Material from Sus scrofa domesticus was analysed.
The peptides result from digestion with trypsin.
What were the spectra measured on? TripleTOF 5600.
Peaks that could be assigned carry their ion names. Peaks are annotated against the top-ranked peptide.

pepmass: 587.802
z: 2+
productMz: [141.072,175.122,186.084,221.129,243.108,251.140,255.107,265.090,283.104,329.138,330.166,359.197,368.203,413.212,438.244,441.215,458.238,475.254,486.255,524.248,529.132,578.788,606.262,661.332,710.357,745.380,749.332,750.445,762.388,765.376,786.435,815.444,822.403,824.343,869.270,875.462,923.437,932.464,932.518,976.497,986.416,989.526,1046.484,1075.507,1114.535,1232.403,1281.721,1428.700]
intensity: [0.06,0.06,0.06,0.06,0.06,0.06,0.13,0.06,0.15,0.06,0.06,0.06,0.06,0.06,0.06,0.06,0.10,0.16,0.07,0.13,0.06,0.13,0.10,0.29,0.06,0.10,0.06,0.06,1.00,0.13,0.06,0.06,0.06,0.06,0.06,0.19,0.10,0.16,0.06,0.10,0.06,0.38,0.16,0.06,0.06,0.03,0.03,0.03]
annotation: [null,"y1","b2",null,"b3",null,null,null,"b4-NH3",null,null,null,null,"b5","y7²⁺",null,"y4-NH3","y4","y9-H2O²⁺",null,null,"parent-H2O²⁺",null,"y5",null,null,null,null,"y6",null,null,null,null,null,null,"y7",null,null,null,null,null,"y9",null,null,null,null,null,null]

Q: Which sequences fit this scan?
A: ANGGITWNSVR (99%)